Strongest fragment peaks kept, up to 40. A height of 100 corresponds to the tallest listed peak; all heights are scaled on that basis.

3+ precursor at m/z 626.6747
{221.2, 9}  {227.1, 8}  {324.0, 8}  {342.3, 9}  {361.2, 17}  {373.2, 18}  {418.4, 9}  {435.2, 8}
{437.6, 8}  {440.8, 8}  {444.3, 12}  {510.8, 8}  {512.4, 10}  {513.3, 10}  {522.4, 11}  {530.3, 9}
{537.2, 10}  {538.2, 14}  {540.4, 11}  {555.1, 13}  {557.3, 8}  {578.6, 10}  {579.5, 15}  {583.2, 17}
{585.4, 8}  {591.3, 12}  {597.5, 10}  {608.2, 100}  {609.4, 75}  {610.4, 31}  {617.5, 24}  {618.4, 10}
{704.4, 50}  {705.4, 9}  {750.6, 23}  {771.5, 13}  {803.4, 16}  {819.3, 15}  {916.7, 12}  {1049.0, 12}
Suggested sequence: QLHPKENDLVFLAPEK [99%]
Molecular formula: C86H136N22O25 | Theoretical neutral mass: 1877.0047 Da | Error: -1.3 ppm | Bonds covered: 6 of 15 | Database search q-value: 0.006 | Protein match: Probable helicase senataxin (Setx, A2AKX3) | Protein positions: 1783-1798 | Species: Mus musculus | Measured neutral mass: 1877.002 Da | Order not shown by the fragments: Q1-H3, P4-L9, P14-K16
Marked peaks: 361.2: b3-H2O | 373.2: y3 | 444.3: y4 | 538.2: b9++ | 557.3: y5 | 704.4: y6 | 705.4: y6 isotope | 750.6: y13++ | 803.4: y7

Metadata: Origin (species): Mus musculus. Anti-FLAG immunopurification from whole cell extracts, SDS-PAGE with silver staining, in-gel digestion, shotgun LC-MS/MS on an LTQ Orbitrap. Sample details: strain: Neuro2A; material: cells; extract: anti-FLAG immunoprecipitate, SDS-PAGE gel. Protein digestion was performed with trypsin. Instrument for these spectra: LTQ Orbitrap. Low-resolution MS/MS; allow 0.5 m/z on fragment masses.